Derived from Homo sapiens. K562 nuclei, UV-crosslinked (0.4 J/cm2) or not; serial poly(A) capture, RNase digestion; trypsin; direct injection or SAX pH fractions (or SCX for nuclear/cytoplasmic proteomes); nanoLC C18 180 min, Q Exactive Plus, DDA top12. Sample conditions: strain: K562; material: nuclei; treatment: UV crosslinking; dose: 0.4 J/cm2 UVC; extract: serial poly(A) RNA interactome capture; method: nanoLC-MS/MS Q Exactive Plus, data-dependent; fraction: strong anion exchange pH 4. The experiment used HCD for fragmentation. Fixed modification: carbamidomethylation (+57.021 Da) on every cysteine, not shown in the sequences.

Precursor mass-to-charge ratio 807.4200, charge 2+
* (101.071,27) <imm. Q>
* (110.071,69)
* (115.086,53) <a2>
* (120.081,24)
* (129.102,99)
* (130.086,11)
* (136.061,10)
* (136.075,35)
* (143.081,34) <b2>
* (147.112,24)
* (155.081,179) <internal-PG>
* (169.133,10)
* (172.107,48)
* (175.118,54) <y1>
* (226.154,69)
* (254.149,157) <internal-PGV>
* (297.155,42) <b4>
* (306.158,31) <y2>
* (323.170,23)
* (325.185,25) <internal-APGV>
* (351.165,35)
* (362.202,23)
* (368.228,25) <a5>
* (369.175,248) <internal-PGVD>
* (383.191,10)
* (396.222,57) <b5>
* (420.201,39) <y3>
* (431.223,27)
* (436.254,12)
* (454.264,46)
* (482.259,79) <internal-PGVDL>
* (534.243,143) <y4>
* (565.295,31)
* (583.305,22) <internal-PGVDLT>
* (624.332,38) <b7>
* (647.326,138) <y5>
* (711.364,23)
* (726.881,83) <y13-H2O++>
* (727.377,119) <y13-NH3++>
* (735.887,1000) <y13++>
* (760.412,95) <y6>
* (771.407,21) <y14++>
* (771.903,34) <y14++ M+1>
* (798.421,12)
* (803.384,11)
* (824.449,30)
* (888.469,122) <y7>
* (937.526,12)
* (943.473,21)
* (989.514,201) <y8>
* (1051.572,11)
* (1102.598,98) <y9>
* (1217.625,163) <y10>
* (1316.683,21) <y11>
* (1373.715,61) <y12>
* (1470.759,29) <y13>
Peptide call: AAPGVDLTQLLNNMR picked at isotope +1
Confidence in the match: high
Alternatives: none in contention
PTMs: none
Chemical formula: C68H117N21O22S
Calculated mass: 1611.8403 Da
Bond coverage: 14 of 14
From protein: Keratin, type I cytoskeletal 10 (KRT10, P13645)
Organism: Homo sapiens